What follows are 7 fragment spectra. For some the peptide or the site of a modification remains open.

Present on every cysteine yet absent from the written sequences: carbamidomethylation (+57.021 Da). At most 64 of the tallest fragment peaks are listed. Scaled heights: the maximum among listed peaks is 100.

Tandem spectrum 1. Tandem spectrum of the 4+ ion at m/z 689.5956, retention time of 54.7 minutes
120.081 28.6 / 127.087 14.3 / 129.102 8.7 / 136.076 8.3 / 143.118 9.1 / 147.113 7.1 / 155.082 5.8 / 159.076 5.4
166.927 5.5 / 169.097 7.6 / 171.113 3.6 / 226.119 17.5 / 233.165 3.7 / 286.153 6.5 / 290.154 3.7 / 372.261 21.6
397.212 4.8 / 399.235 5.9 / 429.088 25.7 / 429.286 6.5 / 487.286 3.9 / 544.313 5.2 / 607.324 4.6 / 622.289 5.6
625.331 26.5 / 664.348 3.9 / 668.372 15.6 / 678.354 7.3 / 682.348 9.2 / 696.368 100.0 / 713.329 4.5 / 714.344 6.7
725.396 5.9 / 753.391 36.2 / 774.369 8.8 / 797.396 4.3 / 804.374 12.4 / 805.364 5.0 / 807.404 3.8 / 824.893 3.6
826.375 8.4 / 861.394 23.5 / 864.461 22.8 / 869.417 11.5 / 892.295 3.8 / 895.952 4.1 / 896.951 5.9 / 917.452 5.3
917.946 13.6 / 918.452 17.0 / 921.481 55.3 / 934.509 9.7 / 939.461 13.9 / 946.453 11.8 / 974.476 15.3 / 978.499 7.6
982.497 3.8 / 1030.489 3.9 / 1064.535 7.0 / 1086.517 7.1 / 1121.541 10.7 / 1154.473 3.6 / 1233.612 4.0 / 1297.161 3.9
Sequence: ERIPEAPAGPPSDFGLFLSDDDPKKG
Chance of being right: 0.99
Monoisotopic mass: 2754.3501 Da
Mass error: +1.2 ppm
Intensity explained: 64%
Species: Homo sapiens
Observed mass: 2754.353 Da
Matched peaks:
| m/z | ion |
|---|---|
| 429.286 | y4+ |
| 544.313 | y5+ |
| 774.369 | y7+ |
| 861.394 | y8+ |
| 974.476 | y9+ |
| 1121.541 | y10+ |
| 869.417 | y16++ |
| 917.946 | y17++ |
| 946.453 | y18++ |
| 1030.489 | y20++ |
| 286.153 | b2+ |
| 399.235 | b3+ |
| 625.331 | b5+ |
| 696.368 | b6+ |
| 397.212 | b7++ |
| 864.461 | b8+ |
| 921.481 | b9+ |
| 607.324 | b5-H2O+ |
| 678.354 | b6-H2O+ |
| 939.461 | b18-NH3++ |
| 982.497 | b19-H2O++ |
| 668.372 | a6+ |
| 127.087 | int GP-CO |
| 143.118 | int GL-CO |
| 155.082 | int GP |
| 169.097 | int AP |
| 171.113 | int GL |
| 226.119 | int PAG |
| 120.081 | immonium F |
| 918.452 | y17++ isotope |

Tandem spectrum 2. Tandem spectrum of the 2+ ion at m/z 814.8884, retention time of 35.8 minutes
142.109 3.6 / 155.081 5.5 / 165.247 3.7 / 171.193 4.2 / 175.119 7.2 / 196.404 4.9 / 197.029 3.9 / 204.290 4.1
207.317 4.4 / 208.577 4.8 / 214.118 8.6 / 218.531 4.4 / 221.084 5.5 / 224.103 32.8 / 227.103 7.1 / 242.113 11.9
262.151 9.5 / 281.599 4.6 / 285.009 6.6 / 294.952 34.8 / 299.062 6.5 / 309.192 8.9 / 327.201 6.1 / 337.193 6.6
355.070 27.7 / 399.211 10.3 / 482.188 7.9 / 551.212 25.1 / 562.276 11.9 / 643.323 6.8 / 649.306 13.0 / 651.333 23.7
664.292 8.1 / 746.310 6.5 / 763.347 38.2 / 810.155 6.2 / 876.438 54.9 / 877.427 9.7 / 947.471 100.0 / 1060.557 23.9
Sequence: [Gln->pyro-Glu]-QSEPGSIALNSYHSR
Chance of being right: 0.99
Monoisotopic mass: 1627.7590 Da
Mass error: +2.0 ppm
Intensity explained: 68%
Species: Homo sapiens
Observed mass: 1627.762 Da
Matched peaks:
| m/z | ion |
|---|---|
| 175.119 | y1+ |
| 262.151 | y2+ |
| 399.211 | y3+ |
| 562.276 | y4+ |
| 649.306 | y5+ |
| 763.347 | y6+ |
| 876.438 | y7+ |
| 947.471 | y8+ |
| 1060.557 | y9+ |
| 651.333 | y12++ |
| 482.188 | b5+ |
| 551.212 | b6-H2O+ |
| 664.292 | b7-H2O+ |
| 155.081 | int PG |
| 224.103 | int PGS-H2O |
| 227.103 | int EP |
| 242.113 | int PGS |

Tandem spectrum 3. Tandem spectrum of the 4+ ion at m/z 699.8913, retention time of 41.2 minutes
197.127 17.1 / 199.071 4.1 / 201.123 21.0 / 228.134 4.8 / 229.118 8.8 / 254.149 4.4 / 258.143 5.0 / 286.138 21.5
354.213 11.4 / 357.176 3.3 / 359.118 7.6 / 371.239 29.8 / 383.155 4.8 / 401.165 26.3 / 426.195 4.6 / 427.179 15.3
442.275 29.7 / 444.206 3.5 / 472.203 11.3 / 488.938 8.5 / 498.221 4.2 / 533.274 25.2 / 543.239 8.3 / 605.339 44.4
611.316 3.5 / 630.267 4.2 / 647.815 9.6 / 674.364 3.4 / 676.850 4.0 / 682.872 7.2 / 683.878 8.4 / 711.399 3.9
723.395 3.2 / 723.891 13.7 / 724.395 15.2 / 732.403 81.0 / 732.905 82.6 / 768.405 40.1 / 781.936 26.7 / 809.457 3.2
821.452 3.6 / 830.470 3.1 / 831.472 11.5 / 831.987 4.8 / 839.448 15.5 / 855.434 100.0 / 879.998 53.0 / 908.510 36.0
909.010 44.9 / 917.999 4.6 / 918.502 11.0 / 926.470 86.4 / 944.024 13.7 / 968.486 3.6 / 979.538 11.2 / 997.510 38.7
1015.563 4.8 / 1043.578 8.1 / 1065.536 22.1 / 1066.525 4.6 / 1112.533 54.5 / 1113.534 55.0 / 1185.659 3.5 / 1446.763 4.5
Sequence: TVVQPSVGAAAGPVVPPCPGRIRHFKV
Chance of being right: 0.90
Monoisotopic mass: 2795.5381 Da
Mass error: -0.7 ppm
Intensity explained: 38%
Species: Homo sapiens
Observed mass: 2795.536 Da
Matched peaks:
| m/z | ion |
|---|---|
| 197.127 | y3++ |
| 683.878 | y11++ |
| 732.403 | y12++ |
| 781.936 | y13++ |
| 831.472 | y14++ |
| 879.998 | y15++ |
| 908.510 | y16++ |
| 944.024 | y17++ |
| 979.538 | y18++ |
| 1043.578 | y20++ |
| 201.123 | b2+ |
| 711.399 | b7+ |
| 1446.763 | y12-NH3+ |
| 723.891 | y12-NH3++ |
| 821.452 | b9-H2O+ |
| 228.134 | int VGA |
| 254.149 | int GPV |
| 724.395 | y12-NH3++ isotope |
| 732.905 | y12++ isotope |
| 909.010 | y16++ isotope |

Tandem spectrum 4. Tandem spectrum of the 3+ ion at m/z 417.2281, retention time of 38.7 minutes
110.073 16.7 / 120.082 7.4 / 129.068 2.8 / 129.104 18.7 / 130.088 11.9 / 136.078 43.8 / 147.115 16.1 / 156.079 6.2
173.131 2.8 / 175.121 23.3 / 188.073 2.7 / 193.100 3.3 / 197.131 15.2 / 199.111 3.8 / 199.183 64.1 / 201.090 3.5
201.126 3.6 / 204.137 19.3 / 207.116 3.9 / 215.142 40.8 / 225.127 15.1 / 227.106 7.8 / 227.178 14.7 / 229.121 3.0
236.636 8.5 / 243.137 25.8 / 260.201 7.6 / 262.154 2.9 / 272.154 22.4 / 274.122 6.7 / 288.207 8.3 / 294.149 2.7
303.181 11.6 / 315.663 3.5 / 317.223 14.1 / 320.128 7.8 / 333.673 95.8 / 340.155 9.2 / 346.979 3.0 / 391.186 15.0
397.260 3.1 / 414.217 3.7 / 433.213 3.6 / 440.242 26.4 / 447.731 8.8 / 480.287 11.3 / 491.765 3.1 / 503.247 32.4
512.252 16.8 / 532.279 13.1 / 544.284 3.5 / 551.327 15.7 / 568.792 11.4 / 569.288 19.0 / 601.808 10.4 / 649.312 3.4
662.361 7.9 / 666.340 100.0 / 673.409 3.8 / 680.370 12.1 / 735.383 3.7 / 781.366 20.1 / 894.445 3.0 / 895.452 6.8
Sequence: no peptide assigned
Observed mass: 1248.662 Da

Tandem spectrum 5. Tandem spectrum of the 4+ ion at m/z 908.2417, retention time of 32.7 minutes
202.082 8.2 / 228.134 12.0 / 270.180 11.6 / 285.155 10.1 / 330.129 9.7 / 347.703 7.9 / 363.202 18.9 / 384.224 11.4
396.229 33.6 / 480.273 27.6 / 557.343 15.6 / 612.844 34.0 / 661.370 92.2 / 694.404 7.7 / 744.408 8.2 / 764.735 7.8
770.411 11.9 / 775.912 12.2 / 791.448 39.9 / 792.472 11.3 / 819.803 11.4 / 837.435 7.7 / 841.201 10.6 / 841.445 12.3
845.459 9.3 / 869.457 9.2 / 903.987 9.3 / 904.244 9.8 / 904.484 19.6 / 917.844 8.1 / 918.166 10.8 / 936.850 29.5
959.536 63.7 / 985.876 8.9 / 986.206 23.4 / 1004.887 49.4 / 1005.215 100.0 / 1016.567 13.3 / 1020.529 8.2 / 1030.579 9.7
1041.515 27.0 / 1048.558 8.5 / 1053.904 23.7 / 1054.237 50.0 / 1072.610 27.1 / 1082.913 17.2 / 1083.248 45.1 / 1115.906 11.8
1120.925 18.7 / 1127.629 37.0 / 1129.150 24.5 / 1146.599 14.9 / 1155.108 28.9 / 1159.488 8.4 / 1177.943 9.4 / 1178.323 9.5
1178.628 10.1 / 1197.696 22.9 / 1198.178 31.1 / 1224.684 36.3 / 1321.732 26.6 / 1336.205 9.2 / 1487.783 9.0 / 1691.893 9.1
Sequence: VGINSFGFGGSNVHIILRPNTQPPPAPAPHATLPR
Chance of being right: 0.99
Monoisotopic mass: 3628.9379 Da
Mass error: -0.1 ppm
Intensity explained: 79%
Species: Homo sapiens
Observed mass: 3628.938 Da
Matched peaks:
| m/z | ion |
|---|---|
| 557.343 | y5+ |
| 694.404 | y6+ |
| 347.703 | y6++ |
| 791.448 | y7+ |
| 396.229 | y7++ |
| 959.536 | y9+ |
| 480.273 | y9++ |
| 1030.579 | y10+ |
| 1127.629 | y11+ |
| 1224.684 | y12+ |
| 612.844 | y12++ |
| 1321.732 | y13+ |
| 661.370 | y13++ |
| 775.912 | y15++ |
| 1072.610 | y20++ |
| 1129.150 | y21++ |
| 1197.696 | y22++ |
| 917.844 | y26+++ |
| 936.850 | y27+++ |
| 985.876 | y28+++ |
| 1004.887 | y29+++ |
| 1053.904 | y30+++ |
| 1082.913 | y31+++ |
| 1120.925 | y32+++ |
| 270.180 | b3+ |
| 384.224 | b4+ |
| 1155.108 | b22++ |
| 770.411 | b22+++ |
| 1336.205 | b26++ |
| 845.459 | y8-NH3+ |
| 1146.599 | b22-NH3++ |
| 903.987 | precursor-NH3++++ |
| 202.082 | int NS |
| 228.134 | int IN |
| 285.155 | int GIN |
| 363.202 | int PPPA |
| 904.244 | precursor-NH3++++ isotope |
| 986.206 | y28+++ isotope |
| 1005.215 | y29+++ isotope |
| 1054.237 | y30+++ isotope |
| 1083.248 | y31+++ isotope |

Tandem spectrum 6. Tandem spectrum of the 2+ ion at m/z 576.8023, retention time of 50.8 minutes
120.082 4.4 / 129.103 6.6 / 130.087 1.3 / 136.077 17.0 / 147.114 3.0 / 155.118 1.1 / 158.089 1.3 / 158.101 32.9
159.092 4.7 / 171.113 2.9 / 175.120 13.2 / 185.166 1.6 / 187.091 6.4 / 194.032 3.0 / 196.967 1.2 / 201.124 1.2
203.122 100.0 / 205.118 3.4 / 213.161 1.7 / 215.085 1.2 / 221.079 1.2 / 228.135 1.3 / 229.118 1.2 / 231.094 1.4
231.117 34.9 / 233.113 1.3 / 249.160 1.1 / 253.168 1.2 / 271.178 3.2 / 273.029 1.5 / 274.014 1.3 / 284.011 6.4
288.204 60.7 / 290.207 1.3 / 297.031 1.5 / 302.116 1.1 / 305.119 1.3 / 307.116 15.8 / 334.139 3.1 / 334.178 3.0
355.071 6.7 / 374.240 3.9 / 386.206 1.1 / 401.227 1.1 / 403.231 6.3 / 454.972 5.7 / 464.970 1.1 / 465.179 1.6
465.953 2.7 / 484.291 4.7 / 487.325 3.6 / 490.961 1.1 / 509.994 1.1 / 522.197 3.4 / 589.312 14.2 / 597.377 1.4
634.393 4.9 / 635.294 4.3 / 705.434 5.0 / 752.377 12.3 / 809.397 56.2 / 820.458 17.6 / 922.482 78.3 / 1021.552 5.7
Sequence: MVLGYWDIR
Chance of being right: 0.99
Monoisotopic mass: 1151.5798 Da
Mass error: +8.9 ppm
Intensity explained: 71%
Species: Homo sapiens
Observed mass: 1151.590 Da
Matched peaks:
| m/z | ion |
|---|---|
| 175.120 | y1+ |
| 288.204 | y2+ |
| 403.231 | y3+ |
| 589.312 | y4+ |
| 752.377 | y5+ |
| 809.397 | y6+ |
| 922.482 | y7+ |
| 1021.552 | y8+ |
| 231.117 | b2+ |
| 401.227 | b4+ |
| 271.178 | y2-NH3+ |
| 386.206 | y3-NH3+ |
| 203.122 | a2+ |
| 171.113 | int LG |
| 185.166 | int VL-CO |
| 201.124 | int DI-CO |
| 213.161 | int VL |
| 229.118 | int DI |
| 302.116 | int WD |
| 334.178 | int LGY |
| 465.179 | int YWD |
| 136.077 | immonium Y |
| 159.092 | immonium W |

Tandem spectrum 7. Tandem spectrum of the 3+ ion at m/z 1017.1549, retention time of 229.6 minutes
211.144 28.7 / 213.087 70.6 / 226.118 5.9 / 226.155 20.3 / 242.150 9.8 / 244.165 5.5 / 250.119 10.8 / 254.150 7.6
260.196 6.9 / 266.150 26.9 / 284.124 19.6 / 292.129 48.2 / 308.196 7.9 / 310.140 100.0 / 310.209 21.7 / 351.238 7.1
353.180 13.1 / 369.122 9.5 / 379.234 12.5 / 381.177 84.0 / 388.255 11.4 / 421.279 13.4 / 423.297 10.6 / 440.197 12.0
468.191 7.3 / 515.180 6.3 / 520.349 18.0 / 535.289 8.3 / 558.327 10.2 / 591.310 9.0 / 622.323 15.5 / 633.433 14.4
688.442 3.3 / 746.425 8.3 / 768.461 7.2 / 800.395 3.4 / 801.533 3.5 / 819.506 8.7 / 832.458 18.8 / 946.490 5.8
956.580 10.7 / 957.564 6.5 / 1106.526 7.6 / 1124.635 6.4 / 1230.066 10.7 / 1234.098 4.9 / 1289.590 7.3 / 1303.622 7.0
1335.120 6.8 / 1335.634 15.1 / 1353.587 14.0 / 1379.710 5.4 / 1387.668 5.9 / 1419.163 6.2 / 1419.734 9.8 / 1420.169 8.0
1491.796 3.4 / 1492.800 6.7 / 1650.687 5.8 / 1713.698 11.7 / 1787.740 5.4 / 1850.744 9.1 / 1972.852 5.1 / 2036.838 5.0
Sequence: DPPAPLPLVIWHGMGDSCCNPLSM[Oxidation]GAIK
Chance of being right: 0.99
Monoisotopic mass: 3048.4330 Da
Mass error: +3.2 ppm
Intensity explained: 72%
Species: Homo sapiens
Observed mass: 3048.443 Da
Matched peaks:
| m/z | ion |
|---|---|
| 260.196 | y2+ |
| 388.255 | y4+ |
| 535.289 | y5+ |
| 622.323 | y6+ |
| 832.458 | y8+ |
| 946.490 | y9+ |
| 1106.526 | y10+ |
| 1353.587 | y12+ |
| 1713.698 | y16+ |
| 1850.744 | y17+ |
| 2036.838 | y18+ |
| 1230.066 | y22++ |
| 1335.120 | y24++ |
| 1419.163 | y26++ |
| 213.087 | b2+ |
| 310.140 | b3+ |
| 381.177 | b4+ |
| 591.310 | b6+ |
| 768.461 | y8-CH4SO+ |
| 1289.590 | y12-CH4SO+ |
| 292.129 | b3-H2O+ |
| 353.180 | a4+ |
| 211.144 | int PL |
| 242.150 | int GAI |
| 266.150 | int PPA |
| 308.196 | int PLP |
| 310.209 | int PLV |
| 379.234 | int PAPL |
| 421.279 | int PLPL |
| 423.297 | int LPLV |
| 520.349 | int PLPLV |
| 633.433 | int PLPLVI |

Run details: The analysed material came from Homo sapiens. Acquired with HCD fragmentation.